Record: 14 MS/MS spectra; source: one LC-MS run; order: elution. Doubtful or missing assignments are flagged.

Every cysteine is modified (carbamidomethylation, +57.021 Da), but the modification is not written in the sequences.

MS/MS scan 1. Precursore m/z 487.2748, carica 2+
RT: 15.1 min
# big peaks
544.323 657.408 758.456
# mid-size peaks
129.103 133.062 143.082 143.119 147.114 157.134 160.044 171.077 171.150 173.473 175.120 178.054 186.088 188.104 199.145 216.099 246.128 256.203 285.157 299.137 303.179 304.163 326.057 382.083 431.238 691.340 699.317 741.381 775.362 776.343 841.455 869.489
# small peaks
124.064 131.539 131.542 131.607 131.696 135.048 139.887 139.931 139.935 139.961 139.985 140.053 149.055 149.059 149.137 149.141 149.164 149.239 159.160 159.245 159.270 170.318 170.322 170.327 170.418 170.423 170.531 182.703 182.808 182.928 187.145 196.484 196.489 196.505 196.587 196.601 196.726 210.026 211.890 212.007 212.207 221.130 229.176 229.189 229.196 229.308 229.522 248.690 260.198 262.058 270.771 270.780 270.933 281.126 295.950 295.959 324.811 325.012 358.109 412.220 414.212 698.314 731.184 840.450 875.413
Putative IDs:
1. NTTIIQGAR: secure, 99%
Labelled peaks:
- 758.456: y7
- 544.323: y5
- 657.408: y6
- 431.238: y4
- 216.099: b2
- 188.104: a2
- 175.120: y1
- 299.137: b3-18
- 303.179: y3
- 414.212: y4-17
- 412.220: b4-18

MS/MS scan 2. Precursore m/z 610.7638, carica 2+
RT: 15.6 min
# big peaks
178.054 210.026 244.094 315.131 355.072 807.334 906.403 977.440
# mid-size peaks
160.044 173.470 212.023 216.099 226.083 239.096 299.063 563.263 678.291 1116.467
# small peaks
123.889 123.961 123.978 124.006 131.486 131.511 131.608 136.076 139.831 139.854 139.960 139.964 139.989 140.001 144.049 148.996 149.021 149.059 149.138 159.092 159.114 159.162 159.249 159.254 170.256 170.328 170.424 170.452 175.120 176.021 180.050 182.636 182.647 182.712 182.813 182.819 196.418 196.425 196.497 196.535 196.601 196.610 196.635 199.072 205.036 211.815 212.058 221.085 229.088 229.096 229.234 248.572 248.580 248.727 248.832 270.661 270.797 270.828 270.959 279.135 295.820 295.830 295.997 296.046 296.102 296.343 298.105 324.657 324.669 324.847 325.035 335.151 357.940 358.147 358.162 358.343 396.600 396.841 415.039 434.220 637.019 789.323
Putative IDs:
1. NEAVEDEVCR: secure, 99%
Labelled peaks:
- 807.334: y6
- 977.440: y8
- 906.403: y7
- 244.094: b2
- 315.131: b3
- 678.291: y5
- 216.099: a2
- 563.263: y4
- 226.083: b2-18
- 434.220: y3
- 789.323: y6-18
- 298.105: b3-17
- 335.151: y2
- 175.120: y1

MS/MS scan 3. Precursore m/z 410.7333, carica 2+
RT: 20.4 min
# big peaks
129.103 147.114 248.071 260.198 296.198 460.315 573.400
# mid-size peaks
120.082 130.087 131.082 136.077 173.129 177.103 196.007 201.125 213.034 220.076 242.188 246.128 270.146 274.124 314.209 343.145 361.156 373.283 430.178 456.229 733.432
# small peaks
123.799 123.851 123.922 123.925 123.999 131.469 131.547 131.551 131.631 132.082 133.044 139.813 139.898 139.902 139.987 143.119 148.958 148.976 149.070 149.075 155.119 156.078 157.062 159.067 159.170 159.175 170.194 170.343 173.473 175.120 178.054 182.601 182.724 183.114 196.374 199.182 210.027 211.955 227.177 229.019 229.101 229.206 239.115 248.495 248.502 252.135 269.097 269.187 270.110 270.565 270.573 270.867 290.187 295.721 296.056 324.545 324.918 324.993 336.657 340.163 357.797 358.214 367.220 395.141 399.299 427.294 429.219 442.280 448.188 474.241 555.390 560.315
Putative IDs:
1. SCLSILK: secure, 99%
Labelled peaks:
- 260.198: y2
- 573.400: y5
- 147.114: y1
- 460.315: y4
- 296.198: int LSI-18
- 248.071: b2
- 129.103: y1-18
- 201.125: int LS
- 130.087: y1-17
- 314.209: int LSI
- 220.076: a2
- 246.128: int CL-28
- 343.145: b3-18
- 373.283: y3
- 173.129: int LS-28
- 361.156: b3
- 733.432: y6
- 242.188: y2-18
- 430.178: b4-18
- 274.124: int CL
- 133.044: imm C(cam)
- 199.182: int IL-28
- 358.214: y6-18^2
- 555.390: y5-18
- 183.114: int LS-18
- 367.220: y6^2
- 427.294: int LSIL
- 227.177: int IL
- 448.188: b4
- 474.241: int CLSI

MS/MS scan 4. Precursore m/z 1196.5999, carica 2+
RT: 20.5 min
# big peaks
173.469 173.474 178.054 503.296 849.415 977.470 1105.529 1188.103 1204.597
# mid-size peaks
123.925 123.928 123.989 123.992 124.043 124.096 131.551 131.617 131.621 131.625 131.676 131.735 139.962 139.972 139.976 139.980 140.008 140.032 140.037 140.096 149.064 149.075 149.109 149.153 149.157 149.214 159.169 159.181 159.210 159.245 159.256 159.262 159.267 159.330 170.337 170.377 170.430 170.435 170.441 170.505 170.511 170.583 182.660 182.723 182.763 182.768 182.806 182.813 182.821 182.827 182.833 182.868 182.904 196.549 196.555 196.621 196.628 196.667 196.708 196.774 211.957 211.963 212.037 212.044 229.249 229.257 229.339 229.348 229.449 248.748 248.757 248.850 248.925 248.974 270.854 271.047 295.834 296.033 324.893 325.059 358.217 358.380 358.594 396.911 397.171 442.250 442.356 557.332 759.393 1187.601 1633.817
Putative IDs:
1. KVTIDSDNTTIVQGAGSSDAISGR: probable, 90%
Labelled peaks:
- 1204.597: y13
- 977.470: y11
- 1188.103: precursor-17^2
- 1105.529: y12
- 503.296: y5
- 849.415: y9
- 557.332: b5
- 759.393: b7
- 1187.601: precursor-18^2
- 1633.817: y17

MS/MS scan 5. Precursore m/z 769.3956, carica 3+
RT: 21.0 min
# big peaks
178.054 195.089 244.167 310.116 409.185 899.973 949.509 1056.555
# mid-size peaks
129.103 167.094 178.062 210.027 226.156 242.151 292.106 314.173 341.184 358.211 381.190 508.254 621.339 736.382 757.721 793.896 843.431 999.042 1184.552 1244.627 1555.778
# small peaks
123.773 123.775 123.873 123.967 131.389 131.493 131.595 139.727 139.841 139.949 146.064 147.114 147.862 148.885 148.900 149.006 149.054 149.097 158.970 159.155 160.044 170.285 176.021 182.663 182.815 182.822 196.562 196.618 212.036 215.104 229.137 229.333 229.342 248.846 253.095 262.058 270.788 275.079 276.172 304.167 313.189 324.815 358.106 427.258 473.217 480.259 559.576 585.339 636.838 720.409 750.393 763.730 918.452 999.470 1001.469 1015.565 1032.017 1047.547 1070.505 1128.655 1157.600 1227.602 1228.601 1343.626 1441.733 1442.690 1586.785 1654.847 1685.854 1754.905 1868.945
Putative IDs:
1. GHDVVIVDNLSTGREENINPK: secure, 99%
Labelled peaks:
- 195.089: b2
- 244.167: y2
- 310.116: b3
- 899.973: y16^2
- 1056.555: y9
- 949.509: y17^2
- 409.185: b4
- 508.254: b5
- 843.431: y7
- 999.042: y18^2
- 736.382: y13^2
- 167.094: a2
- 358.211: y3
- 621.339: b6
- 226.156: y2-18
- 381.190: a4
- 129.103: y1-18
- 292.106: b3-18
- 793.896: y14^2
- 341.184: y3-17
- 314.173: int DVV
- 1244.627: y11
- 480.259: a5
- 750.393: y20^3
- 147.114: y1
- 1228.601: y11-17+i
- 918.452: b17^2
- 1227.602: y11-17
- 1032.017: b19^2
- 215.104: int DV
- 253.095: int HD
- 427.258: int DVVI
- 1586.785: y14
- 585.339: y5
- 1685.854: y15
- 720.409: b7
- 763.730: precursor-17^3
- 1157.600: y10
- 1047.547: y19-18^2

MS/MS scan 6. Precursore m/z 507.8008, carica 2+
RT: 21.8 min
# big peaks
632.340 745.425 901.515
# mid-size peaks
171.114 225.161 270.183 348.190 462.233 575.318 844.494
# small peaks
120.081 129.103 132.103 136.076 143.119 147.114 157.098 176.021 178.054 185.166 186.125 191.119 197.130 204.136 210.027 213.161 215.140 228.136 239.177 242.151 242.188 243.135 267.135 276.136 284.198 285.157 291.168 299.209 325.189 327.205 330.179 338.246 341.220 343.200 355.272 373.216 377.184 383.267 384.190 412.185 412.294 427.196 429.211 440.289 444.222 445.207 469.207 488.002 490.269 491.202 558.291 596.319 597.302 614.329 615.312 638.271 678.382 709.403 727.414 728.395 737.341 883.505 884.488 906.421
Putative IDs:
1. IGVLGLNGSGK: secure, 99%
Labelled peaks:
- 632.340: y7
- 745.425: y8
- 901.515: y10
- 270.183: b3
- 171.114: b2
- 462.233: y5
- 575.318: y6
- 844.494: y9
- 348.190: y4
- 185.166: int VL-28
- 129.103: y1-18
- 355.272: a4
- 291.168: y3
- 204.136: y2
- 143.119: a2
- 445.207: y5-17
- 614.329: y7-18
- 727.414: y8-18
- 728.395: y8-17
- 213.161: int VL
- 615.312: y7-17
- 373.216: y8^2
- 884.488: y10-17
- 327.205: int GVLG
- 412.294: a5
- 440.289: b5
- 284.198: int LGL
- 883.505: y10-18
- 147.114: y1
- 242.188: a3
- 383.267: b4
- 330.179: y4-18
- 285.157: int GLN
- 228.136: int LN
- 157.098: int GV
- 186.125: y2-18
- 444.222: y5-18
- 558.291: y6-17

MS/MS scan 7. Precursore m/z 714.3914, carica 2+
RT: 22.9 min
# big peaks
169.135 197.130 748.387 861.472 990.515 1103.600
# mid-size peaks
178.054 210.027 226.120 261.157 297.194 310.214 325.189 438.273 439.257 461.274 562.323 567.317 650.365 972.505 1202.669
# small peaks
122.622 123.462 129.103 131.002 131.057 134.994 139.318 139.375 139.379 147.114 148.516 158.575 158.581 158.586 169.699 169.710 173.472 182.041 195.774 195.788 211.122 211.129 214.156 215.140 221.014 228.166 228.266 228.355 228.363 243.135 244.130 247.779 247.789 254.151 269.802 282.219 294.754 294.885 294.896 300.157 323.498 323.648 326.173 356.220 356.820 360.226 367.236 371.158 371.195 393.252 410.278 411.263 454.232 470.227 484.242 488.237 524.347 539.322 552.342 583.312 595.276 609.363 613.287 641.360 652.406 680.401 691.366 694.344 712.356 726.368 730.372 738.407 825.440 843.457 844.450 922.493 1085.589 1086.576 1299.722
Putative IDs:
1. GAPVIELGETTVNK: secure, 99%
Labelled peaks:
- 1103.600: y10
- 748.387: y7
- 990.515: y9
- 169.135: int PV-28
- 197.130: int PV
- 861.472: y8
- 226.120: b3
- 650.365: y12^2
- 439.257: int PVIE
- 325.189: b4
- 261.157: y2
- 310.214: int PVI
- 1202.669: y11
- 297.194: a4
- 562.323: y5
- 972.505: y9-18
- 461.274: y4
- 567.317: b6
- 438.273: b5
- 691.366: y6
- 552.342: int PVIEL
- 410.278: a5
- 360.226: y3
- 243.135: int IE
- 129.103: y1-18
- 1299.722: y12
- 147.114: y1
- 680.401: b7
- 539.322: a6
- 244.130: y2-17
- 1085.589: y10-18
- 730.372: y7-18
- 843.457: y8-18
- 609.363: int PVIELG
- 652.406: a7
- 844.450: y8-17
- 215.140: int IE-28
- 641.360: y12-18^2
- 300.157: int ELG
- 356.220: int IEL
- 1086.576: y10-17

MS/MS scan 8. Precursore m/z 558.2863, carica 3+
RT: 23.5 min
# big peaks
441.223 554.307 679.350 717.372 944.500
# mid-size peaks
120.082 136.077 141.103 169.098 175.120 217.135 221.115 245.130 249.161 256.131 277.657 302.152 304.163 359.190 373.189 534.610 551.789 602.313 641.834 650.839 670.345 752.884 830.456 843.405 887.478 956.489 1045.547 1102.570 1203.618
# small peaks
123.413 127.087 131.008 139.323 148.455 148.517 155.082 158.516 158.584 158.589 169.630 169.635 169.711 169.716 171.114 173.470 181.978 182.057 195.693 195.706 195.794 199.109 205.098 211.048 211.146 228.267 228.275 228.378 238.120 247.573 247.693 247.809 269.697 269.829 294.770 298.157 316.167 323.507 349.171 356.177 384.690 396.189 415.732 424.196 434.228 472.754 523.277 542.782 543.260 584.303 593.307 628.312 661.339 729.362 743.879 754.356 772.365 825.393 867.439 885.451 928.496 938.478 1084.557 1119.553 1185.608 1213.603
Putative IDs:
1. APFGPTGTGGLYIHER: secure, 98%
Labelled peaks:
- 441.223: y3
- 717.372: y5
- 554.307: y4
- 944.500: y8
- 679.350: y13^2
- 1102.570: y10
- 136.077: imm Y
- 141.103: a2
- 650.839: y12^2
- 169.098: b2
- 217.135: int PF-28
- 1203.618: y11
- 120.082: imm F
- 175.120: y1
- 304.163: y2
- 887.478: y7
- 843.405: b10
- 1045.547: y9
- 670.345: y13-18^2
- 359.190: y5^2
- 956.489: b11
- 752.884: y14^2
- 221.115: y3^2
- 534.610: y15^3
- 373.189: b4
- 830.456: y6
- 277.657: y4^2
- 302.152: int PFG
- 551.789: y10^2
- 245.130: int PF
- 602.313: y11^2
- 641.834: y12-18^2
- 256.131: int GPT
- 171.114: int GL
- 825.393: b10-18
- 298.157: b3-18
- 238.120: int GPT-18
- 938.478: b11-18
- 155.082: int GP
- 472.754: y8^2
- 127.087: int GP-28
- 199.109: int PT
- 316.167: b3
- 593.307: y11-18^2
- 424.196: y3-17
- 743.879: y14-18^2
- 1119.553: b12
- 523.277: y9^2
- 928.496: a11
- 205.098: int FG
- 1185.608: y11-18
- 1084.557: y10-18
- 415.732: y6^2
- 543.260: int YIHE
- 542.782: y10-18^2
- 729.362: b8
- 628.312: b7

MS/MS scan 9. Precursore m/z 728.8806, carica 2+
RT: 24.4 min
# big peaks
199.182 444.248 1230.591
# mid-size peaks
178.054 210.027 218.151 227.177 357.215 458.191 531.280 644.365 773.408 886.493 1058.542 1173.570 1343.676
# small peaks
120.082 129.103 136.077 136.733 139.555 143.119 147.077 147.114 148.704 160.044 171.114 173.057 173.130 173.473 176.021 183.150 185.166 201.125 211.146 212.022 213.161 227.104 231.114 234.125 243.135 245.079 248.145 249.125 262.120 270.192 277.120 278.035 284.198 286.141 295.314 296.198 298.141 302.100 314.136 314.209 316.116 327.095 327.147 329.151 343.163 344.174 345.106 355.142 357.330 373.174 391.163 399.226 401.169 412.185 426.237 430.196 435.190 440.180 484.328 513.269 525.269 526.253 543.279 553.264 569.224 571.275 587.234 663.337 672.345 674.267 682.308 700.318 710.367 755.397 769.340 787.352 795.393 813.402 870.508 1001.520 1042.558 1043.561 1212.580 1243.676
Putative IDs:
1. ILGDGDIELSPEAK: secure, 99%
Labelled peaks:
- 1230.591: y12
- 199.182: a2
- 444.248: y4
- 773.408: y7
- 531.280: y5
- 227.177: b2
- 1058.542: y10
- 644.365: y6
- 886.493: y8
- 1343.676: y13
- 1173.570: y11
- 218.151: y2
- 1001.520: y9
- 345.106: int GDGD
- 1212.580: y12-18
- 571.275: b6
- 286.141: int LGD
- 284.198: b3
- 399.226: b4
- 755.397: y7-18
- 298.141: int PEA
- 672.345: y13^2
- 227.104: int PE
- 513.269: y5-18
- 553.264: b6-18
- 173.057: int GD
- 129.103: y1-18
- 343.163: int LGDG
- 147.114: y1
- 171.114: int LG
- 201.125: y2-17
- 813.402: b8
- 401.169: int DGDI
- 426.237: y4-18
- 543.279: a6
- 663.337: y13-18^2
- 143.119: int LG-28
- 795.393: b8-18
- 243.135: int IE
- 314.136: int SPE

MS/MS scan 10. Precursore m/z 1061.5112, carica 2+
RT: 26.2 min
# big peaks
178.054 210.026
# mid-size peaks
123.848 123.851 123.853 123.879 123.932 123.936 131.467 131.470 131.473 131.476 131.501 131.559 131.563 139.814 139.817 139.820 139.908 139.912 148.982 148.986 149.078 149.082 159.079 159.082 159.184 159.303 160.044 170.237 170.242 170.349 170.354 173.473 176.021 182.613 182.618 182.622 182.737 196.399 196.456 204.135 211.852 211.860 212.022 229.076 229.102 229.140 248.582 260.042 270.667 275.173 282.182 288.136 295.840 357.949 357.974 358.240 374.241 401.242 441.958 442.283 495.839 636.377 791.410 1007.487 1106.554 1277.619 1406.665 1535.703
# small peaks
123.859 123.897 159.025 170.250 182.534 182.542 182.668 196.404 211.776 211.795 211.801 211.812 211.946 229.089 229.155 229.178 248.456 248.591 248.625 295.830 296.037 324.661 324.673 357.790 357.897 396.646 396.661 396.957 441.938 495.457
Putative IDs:
1. VSITWEEGNVSEGCSLVAGK: secure, 99%
Labelled peaks:
- 1007.487: y10
- 275.173: y3
- 1277.619: y13
- 204.135: y2
- 791.410: y8
- 1406.665: y14
- 1535.703: y15
- 374.241: y4
- 401.242: b4
- 1106.554: y11
- 282.182: b3-18

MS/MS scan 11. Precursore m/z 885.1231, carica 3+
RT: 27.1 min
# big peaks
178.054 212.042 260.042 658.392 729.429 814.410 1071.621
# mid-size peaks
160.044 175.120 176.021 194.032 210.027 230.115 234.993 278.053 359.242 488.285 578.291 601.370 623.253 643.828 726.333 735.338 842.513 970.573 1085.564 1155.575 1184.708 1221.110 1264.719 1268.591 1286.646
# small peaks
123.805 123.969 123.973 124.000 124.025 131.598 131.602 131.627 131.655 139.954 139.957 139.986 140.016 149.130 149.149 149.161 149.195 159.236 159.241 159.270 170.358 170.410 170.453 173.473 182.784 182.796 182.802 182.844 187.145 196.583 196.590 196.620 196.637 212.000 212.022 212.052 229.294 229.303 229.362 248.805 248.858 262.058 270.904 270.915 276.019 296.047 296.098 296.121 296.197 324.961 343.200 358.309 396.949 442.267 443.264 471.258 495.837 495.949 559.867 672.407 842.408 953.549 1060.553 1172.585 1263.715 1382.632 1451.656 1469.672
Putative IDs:
1. AATNIQDHTTSGANSITQLAGLEALR: secure, 99%
Labelled peaks:
- 729.429: y7
- 1071.621: y10
- 658.392: y6
- 842.513: y8
- 970.573: y9
- 726.333: b15-18^2
- 488.285: y4
- 735.338: b15^2
- 1268.591: b13
- 359.242: y3
- 601.370: y5
- 175.120: y1
- 1184.708: y11
- 343.200: int ITQ
- 471.258: b5
- 443.264: a5
- 1469.672: b15
- 1451.656: b15-18
- 1382.632: b14
- 953.549: y9-17
- 842.408: b17^2

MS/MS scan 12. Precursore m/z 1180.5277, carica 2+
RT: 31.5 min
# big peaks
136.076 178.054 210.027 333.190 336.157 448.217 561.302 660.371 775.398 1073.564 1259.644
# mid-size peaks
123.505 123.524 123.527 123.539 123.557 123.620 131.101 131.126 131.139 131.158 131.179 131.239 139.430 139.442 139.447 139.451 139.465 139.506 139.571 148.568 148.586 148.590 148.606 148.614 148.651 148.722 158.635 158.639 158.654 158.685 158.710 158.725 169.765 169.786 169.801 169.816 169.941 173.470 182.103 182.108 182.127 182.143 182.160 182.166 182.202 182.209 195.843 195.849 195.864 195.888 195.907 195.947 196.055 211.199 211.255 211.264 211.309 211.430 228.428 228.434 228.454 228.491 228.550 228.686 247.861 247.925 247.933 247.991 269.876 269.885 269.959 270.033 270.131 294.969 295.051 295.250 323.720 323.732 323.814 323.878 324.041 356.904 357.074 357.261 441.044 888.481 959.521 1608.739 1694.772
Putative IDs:
1. TAYVACSGCMWNAIDVIDTGR: secure, 99%
Labelled peaks:
- 775.398: y7
- 336.157: b3
- 448.217: y4
- 1073.564: y10
- 333.190: y3
- 660.371: y6
- 136.076: imm Y
- 1259.644: y11
- 561.302: y5
- 888.481: y8
- 959.521: y9
- 1694.772: y15

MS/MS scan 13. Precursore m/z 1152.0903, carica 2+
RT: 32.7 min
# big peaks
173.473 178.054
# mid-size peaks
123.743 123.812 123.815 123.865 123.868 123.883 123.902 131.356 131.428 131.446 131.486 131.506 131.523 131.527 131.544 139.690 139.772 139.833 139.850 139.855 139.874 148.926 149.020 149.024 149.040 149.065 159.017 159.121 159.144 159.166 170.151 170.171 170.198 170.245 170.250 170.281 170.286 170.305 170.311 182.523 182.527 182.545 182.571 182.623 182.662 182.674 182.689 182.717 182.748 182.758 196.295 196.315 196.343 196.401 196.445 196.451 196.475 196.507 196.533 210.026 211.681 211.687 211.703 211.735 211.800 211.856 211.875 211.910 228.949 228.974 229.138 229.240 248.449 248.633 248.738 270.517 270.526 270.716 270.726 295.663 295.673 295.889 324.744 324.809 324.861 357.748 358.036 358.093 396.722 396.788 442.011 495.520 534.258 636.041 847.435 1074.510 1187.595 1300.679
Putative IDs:
1. SFEVAIAEGVIISDVQENSPAK: uncertain, 60%
Labelled peaks:
- 1187.595: y11
- 534.258: b5
- 1300.679: y12
- 1074.510: y10

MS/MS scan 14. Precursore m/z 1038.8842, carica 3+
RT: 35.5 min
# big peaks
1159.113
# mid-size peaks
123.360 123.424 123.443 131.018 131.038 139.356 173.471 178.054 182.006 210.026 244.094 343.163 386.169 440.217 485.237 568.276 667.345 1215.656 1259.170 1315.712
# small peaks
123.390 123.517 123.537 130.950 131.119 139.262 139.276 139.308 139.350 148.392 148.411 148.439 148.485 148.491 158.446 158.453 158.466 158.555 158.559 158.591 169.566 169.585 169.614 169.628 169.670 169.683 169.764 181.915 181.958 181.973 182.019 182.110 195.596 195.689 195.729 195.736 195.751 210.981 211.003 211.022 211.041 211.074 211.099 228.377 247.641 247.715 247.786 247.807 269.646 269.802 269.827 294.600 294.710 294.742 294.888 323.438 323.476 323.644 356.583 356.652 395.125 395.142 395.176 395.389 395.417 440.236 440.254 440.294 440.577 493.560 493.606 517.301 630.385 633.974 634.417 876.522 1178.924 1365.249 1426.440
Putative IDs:
1. AANEVLSLPVFPEITREEQDFVIEQIK: probable, 90%
Labelled peaks:
- 1159.113: y19^2
- 1315.712: y22^2
- 1259.170: y21^2
- 386.169: b4
- 667.345: b7-18
- 1215.656: y20^2
- 485.237: b5
- 343.163: int NEV
- 517.301: y4
- 1365.249: y23^2
- 630.385: y5
- 876.522: y7

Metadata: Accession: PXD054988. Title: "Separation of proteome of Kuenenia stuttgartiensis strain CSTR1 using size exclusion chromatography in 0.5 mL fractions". Origin (species): Candidatus Kuenenia stuttgartensis. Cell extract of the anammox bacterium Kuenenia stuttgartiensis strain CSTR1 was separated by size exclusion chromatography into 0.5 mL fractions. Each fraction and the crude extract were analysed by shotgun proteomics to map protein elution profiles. Conditions of this sample: run type: fraction series; strain: CSTR1; material: cell extract; extract: size exclusion fraction F17 (0.5 mL); fraction: F17. Cleaved with trypsin. The instrument was Orbitrap Fusion, and the fragmentation method was HCD.